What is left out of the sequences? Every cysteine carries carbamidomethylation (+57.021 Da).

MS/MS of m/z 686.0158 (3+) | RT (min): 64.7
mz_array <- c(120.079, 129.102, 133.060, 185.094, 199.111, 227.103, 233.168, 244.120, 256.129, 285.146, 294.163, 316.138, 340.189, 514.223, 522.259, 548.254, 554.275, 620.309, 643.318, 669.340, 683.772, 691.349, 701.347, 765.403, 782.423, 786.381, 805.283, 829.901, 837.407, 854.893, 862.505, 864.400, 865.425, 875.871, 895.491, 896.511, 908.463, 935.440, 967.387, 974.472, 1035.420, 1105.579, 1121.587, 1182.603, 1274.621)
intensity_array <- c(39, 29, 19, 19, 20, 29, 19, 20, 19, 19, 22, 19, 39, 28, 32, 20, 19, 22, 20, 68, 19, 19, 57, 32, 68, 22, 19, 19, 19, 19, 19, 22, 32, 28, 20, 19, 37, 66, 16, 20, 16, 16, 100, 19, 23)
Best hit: RHPYFYAPELLFFAER
ID confidence: very high
Mods: none | Chemical formula: C101H138N24O23 | Explained intensity: 42% | Bond coverage: 9 of 15 | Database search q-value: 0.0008 | Observed mass: 2055.026 Da
Fragment ions:
- 120.08: immonium F
- 294.16: b2+
- 522.26: y4+
- 554.28: b4+
- 669.34: y5+
- 701.35: b5+
- 782.42: y6+
- 864.40: b6+
- 895.49: y7+
- 935.44: b7+
- 1121.59: y9+
- 1274.62: b10+

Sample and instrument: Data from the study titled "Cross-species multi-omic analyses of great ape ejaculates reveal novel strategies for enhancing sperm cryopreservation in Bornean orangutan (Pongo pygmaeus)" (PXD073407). The study covers Pan troglodytes and Pongo pygmaeus. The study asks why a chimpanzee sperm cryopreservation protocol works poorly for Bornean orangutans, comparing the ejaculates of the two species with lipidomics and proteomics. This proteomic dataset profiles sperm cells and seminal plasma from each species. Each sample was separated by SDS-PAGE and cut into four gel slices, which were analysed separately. Conditions of this sample: material: seminal plasma. Protein cleavage by trypsin. The peptides were measured on Orbitrap Fusion.